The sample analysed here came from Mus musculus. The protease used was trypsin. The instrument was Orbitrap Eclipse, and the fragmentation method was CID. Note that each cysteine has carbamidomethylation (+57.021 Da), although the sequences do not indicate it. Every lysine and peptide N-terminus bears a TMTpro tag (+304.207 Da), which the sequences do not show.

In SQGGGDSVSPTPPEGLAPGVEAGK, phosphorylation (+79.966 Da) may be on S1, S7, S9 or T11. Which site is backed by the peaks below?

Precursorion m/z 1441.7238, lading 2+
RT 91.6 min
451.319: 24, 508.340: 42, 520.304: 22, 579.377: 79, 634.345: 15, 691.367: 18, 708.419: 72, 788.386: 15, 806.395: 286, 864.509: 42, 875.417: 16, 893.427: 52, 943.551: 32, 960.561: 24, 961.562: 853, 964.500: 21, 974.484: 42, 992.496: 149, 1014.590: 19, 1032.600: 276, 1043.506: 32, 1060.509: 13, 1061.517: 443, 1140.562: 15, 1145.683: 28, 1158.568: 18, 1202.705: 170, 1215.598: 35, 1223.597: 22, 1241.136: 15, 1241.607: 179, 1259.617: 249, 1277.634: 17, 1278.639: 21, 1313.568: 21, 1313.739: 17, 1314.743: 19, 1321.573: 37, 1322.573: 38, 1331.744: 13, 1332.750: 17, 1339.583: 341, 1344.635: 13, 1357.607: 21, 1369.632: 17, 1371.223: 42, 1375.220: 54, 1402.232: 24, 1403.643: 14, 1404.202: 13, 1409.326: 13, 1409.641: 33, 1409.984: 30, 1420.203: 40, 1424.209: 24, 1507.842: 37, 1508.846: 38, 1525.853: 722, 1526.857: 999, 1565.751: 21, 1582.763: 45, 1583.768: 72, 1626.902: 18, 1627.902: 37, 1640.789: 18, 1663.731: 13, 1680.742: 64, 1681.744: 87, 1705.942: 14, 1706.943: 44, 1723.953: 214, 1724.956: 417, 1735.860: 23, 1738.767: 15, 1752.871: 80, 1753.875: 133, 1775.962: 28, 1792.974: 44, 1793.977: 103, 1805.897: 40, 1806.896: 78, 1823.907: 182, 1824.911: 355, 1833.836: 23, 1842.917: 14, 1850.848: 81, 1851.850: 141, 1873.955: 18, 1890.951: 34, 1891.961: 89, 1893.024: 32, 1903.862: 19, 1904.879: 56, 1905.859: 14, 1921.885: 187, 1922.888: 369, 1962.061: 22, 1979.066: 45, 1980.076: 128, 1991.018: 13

SQGGGDSVS[Phospho]PTPPEGLAPGVEAGK, modified at S9. Checked against b7 at 893.427, b8 at 992.496 and y16 at 1890.951: S9 fits, no fit for S7. Agreement with y14 at 1626.902 and y15 at 1723.953 is found for S9 but not for T11. The fragment evidence, b6 at 806.395, b7 at 893.427 and b8 at 992.496, agrees with S9 but not with S1.

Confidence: 0.99
Annotated peaks: 1526.86 y13 13C | 961.56 y7 | 1525.85 y13 | 1061.52 b9-H3PO4 | 1724.96 y15 13C | 1922.89 b17 13C | 1824.91 b17-H3PO4 13C | 1339.58 b11-H2O | 806.40 b6 | 1032.60 y8 | 1259.62 b11-H3PO4 | 1723.95 y15 | 1921.89 b17 | 1823.91 b17-H3PO4 | 1202.71 y10 | 992.50 b8 | 1851.85 b16 13C | 1753.88 b16-H3PO4 13C | 1681.74 b14 13C | 1850.85 b16 | 1752.87 b16-H3PO4 | 579.38 y3 | 708.42 y4 | 1583.77 b14-H3PO4 13C | 1680.74 b14 | 893.43 b7 | 1582.76 b14-H3PO4 | 1979.07 y18-H3PO4 | 1792.97 y16-H3PO4 | 974.48 b8-H2O | 864.51 y6 | 508.34 y2 | 1508.85 y13-H2O 13C | 1507.84 y13-H2O | 1890.95 y16 | 943.55 y7-H2O | 1145.68 y9 | 451.32 y1 | 1833.84 b16-NH3 | 520.30 b2 | 964.50 a8 | 1314.74 y11-H2O 13C | 1903.86 b17-H2O | 1014.59 y8-H2O | 1626.90 y14 | 1158.57 b10-H3PO4 | 691.37 b5 | 1332.75 y11 13C | 1313.74 y11-H2O | 875.42 b7-H2O | 634.35 b4 | 788.39 b6-H2O | 1705.94 y15-H2O | 1331.74 y11